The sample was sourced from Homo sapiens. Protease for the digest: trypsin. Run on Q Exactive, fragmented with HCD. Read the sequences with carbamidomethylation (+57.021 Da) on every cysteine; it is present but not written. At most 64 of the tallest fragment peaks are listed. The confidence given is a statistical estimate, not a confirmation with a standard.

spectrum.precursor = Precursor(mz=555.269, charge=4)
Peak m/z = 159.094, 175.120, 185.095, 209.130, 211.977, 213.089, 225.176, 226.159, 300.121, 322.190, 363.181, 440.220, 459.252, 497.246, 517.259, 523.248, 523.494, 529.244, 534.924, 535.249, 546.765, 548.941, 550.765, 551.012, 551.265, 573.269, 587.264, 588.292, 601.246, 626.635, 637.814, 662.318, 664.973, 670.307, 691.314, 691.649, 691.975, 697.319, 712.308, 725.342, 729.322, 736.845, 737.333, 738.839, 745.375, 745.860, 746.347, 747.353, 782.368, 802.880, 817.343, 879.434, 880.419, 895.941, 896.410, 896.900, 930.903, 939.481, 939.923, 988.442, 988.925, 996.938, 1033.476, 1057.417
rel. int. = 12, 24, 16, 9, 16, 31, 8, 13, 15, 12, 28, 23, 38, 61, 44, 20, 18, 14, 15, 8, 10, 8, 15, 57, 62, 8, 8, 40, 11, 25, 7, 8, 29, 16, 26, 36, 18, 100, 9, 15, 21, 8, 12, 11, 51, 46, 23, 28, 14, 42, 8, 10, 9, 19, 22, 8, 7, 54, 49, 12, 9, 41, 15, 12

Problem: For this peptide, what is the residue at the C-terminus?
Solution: R = arginine.

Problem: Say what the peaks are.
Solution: 175.120 y1 +R, 322.190 y2 +F, 459.252 y3 +H, 588.292 y4 +E, 725.342 y5 +H, 363.181 y5 2+, 782.368 y6 +G, 879.434 y7 +P, 440.220 y7 2+, 1033.476 y9 +PG, 517.259 y9 2+, 745.375 y13 2+, 497.246 y13 3+, 802.880 y14 2+ +D, 626.635 y16 3+ +SW, 996.938 y17 2+ +D, 664.973 y17 3+, 697.319 y18 3+ +P, 226.159 b2 +KP, 729.322 b6, 670.307 b12 2+, 747.353 b14 2+ +PG, 587.264 b16 3+ +HE, 573.269 y10-NH3 2+, 736.845 y13-NH3 2+, 930.903 y16-NH3 2+, 988.442 y17-NH3 2+, 209.130 b2-NH3, 712.308 b6-NH3, 738.839 b14-NH3 2+, 939.923 b17-H2O 2+, 550.765 parent-H2O 4+, 551.012 parent-NH3 4+, 185.095 int PD-CO, 213.089 int PD, 300.121 int PDS, 159.094 imm W, 551.265 parent-NH3 4+ isotope

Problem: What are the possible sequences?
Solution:
1. KPDSWDGNREPGPGHEHFR [near certain]

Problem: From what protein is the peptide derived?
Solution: pre-mRNA 3' end processing protein WDR33 (WDR33, Q9C0J8), residues 1178 to 1196.

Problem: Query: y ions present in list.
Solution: y1, y2, y3, y4, y5, y6, y7, y9, y13, y14, y16, y17 and y18.